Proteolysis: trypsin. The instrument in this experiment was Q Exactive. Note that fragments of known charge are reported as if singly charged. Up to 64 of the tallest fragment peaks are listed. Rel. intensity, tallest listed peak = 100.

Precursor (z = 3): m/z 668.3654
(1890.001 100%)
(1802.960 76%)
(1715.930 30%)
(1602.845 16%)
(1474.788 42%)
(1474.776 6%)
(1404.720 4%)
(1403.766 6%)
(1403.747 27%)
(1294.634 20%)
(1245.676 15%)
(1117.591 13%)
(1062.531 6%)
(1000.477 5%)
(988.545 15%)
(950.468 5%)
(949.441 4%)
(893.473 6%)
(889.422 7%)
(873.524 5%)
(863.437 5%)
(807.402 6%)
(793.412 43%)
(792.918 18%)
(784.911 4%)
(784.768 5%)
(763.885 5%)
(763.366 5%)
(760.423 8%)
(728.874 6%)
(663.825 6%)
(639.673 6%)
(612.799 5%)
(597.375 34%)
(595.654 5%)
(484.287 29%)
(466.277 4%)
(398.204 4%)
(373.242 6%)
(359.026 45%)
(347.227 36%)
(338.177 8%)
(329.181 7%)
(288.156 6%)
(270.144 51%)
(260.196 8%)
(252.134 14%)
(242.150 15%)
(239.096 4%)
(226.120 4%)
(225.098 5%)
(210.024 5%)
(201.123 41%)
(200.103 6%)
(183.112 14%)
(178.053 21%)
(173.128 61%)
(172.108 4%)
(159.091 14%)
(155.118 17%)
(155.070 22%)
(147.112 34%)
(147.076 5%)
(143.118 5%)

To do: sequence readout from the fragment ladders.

The precursor ion at m/z 668.3654 carries charge 3+, so its neutral mass is 2002.074 Da.

y-ion ladder, read starting at the C-terminus, from H2O plus a proton (19.018):
y1 147.112: +128.094 = K
y2 260.196: +113.084 = L/I
y3 347.227: +87.031 = S
y4 484.287: +137.060 = H
y5 597.375: +113.088 = L/I
y6 760.423: +163.048 = Y
y7 873.524: +113.101 = L/I
y8 988.545: +115.021 = D
y9 1117.591: +129.046 = E
y10 1245.676: +128.085 = K
y12 1403.747: +158.071 = perhaps A + S, or G + T (order unknown)
y13 1474.788: +71.041 = A
y14 1602.845: +128.057 = Q
y15 1715.930: +113.085 = L/I
y16 1802.960: +87.030 = S
y17 1890.001: +87.041 = S
Interval from the last y ion to the full peptide (MH+): 113.08 = L/I

From the N-terminus, the b series, with one proton (1.007) as its origin:
b2 201.123: +200.116 = perhaps L/I + S, or T + V (order unknown)
b3 288.156: +87.033 = S

Result: LSSLQA[158.071 Da]KEDLYLHSLK, incomplete where a mass is shown. I and L are not distinguished.

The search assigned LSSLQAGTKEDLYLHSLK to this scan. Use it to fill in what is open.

GT accounts for the 158.071 gap (calc. 158.069).
Peptide mass: 2002.074 Da (calculated).

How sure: 99%
Assignments:
147.112  y1
260.196  y2
347.227  y3
484.287  y4
597.375  y5
760.423  y6
873.524  y7
988.545  y8
1117.591  y9
1245.676  y10
1403.747  y12
1474.788  y13
1602.845  y14
1715.930  y15
1802.960  y16
1890.001  y17
201.123  b2
288.156  b3
466.277  y4-H2O
792.918  y14-H2O++
793.412  y14-NH3++
893.473  y16-NH3++
183.112  b2-H2O
270.144  b3-H2O
863.437  b16-H2O++
173.128  a2
172.108  internal QA-CO
200.103  internal QA
225.098  internal HS
242.150  internal LQ
329.181  internal SLQ